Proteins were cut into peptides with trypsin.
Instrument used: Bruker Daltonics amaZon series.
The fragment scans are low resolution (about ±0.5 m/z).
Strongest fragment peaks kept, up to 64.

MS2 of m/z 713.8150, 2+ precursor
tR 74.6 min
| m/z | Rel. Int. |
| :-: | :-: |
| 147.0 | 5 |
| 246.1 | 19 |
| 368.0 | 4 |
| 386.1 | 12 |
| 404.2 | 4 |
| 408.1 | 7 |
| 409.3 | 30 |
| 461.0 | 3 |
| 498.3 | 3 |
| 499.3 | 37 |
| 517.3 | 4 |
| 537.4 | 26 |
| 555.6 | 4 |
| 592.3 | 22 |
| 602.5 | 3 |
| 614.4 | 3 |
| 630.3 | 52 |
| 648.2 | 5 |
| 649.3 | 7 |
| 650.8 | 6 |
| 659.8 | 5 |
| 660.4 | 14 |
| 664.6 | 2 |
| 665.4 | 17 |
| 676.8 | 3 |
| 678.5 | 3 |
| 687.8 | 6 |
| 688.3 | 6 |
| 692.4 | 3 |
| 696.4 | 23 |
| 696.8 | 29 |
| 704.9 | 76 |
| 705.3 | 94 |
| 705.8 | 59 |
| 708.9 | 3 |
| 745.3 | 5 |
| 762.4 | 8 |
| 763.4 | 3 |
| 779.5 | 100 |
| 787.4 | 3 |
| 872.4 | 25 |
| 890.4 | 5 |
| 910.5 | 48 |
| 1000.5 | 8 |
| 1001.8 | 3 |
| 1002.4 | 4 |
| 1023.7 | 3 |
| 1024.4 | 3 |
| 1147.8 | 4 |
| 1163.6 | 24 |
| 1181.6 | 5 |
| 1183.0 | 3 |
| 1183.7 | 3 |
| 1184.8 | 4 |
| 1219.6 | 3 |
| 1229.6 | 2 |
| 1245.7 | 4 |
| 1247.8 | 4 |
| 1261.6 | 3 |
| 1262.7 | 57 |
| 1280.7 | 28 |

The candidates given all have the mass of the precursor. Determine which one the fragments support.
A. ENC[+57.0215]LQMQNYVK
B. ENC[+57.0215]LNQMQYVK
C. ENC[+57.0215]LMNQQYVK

C, ENC[+57.0215]LMNQQYVK. Matched b and y ions by option: 12 for A, 14 for B and 18 for C.

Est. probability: 0.99
Fragment annotation: 147.0 (y1+) | 246.1 (y2+) | 386.1 (b3-H2O+) | 404.2 (b3+) | 409.3 (y3+) | 499.3 (b4-H2O+) | 517.3 (b4+) | 537.4 (y4+) | 592.3 (y9++) | 630.3 (b5-H2O+) | 648.2 (b5+) | 649.3 (y10++) | 665.4 (y5+) | 704.9 (prec-H2O++) | 745.3 (b6-NH3+) | 762.4 (b6+ or y6-NH3+) | 779.5 (y6+) | 872.4 (b7-H2O+) | 890.4 (b7+) | 910.5 (y7+) | 1000.5 (b8-H2O+) | 1023.7 (y8+) | 1163.6 (b9-H2O+) | 1181.6 (b9+) | 1183.7 (y9+) | 1262.7 (b10-H2O+) | 1280.7 (b10+ or y10-NH3+)